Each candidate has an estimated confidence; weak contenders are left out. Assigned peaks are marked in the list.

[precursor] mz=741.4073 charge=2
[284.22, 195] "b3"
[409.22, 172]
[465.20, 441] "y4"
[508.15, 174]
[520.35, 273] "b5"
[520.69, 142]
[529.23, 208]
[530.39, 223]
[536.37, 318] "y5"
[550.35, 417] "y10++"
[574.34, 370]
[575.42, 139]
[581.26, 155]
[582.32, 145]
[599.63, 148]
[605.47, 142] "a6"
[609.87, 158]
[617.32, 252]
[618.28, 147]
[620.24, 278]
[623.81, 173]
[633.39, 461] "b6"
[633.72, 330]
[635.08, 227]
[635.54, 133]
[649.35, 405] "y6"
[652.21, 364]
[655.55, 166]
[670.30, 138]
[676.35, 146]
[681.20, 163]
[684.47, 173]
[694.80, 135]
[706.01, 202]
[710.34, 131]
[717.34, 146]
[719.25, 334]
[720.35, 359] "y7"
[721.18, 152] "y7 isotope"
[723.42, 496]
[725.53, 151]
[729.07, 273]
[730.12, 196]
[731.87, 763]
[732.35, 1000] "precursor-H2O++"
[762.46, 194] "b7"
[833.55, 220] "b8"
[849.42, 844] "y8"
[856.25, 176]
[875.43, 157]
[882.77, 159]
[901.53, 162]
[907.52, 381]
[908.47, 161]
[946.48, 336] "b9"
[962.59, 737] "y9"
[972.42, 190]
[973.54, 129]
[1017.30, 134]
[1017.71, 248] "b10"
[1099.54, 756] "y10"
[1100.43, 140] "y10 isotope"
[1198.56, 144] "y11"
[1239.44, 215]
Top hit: IGIVHLEALASC(cam)AK
How sure: 0.99
Other contenders: nothing close
Calculated monoisotopic mass: 1480.8072 Da
Precursor error: -4.8 ppm
Intensity explained: 45%
Measured neutral mass: 1480.800 Da

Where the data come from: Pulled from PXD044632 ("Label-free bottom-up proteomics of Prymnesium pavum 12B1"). The sample analysed here came from Prymnesium parvum. Recorded for this sample: strain: 12B1; material: lyophilized cell pellet; extract: tryptic peptides (urea/SDS lysate). Enzyme used for proteolysis: trypsin. Peptides were fragmented with CID and the spectra were recorded on Orbitrap Fusion. The fragment scans are low resolution (about ±0.5 m/z).